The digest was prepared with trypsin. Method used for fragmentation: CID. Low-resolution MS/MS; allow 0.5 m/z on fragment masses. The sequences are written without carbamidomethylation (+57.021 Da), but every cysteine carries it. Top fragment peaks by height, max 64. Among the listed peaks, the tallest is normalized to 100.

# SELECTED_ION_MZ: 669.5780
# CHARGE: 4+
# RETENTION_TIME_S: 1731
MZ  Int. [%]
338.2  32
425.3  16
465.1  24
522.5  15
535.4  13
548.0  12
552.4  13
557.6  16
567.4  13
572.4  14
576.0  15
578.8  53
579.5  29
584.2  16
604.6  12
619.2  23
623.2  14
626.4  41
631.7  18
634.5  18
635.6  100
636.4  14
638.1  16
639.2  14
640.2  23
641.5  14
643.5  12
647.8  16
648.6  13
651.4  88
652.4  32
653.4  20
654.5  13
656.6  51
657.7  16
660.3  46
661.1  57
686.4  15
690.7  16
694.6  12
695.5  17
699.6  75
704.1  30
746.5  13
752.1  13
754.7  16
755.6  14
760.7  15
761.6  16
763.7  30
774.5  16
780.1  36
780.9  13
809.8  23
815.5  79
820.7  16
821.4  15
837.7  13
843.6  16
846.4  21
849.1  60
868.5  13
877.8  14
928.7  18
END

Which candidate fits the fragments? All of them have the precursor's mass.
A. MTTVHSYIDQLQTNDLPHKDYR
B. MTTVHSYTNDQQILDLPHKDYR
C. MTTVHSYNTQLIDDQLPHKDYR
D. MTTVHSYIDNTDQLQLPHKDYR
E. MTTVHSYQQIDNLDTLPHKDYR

It's B: MTTVHSYTNDQQILDLPHKDYR. In terms of matched b and y ions, the counts are 11 for A, 20 for B, 13 for C, 9 for D and 12 for E.

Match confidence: 0.99
Labelled peaks:
635.6	y10 2+
815.5	y6
699.6	y11 2+
849.1	y21 3+
780.1	b20 3+
338.2	y2
763.7	y12 2+
704.1	b12 2+
640.2	b11 2+
928.7	y7 or y15 2+
576.0	b10 2+
760.7	b13 2+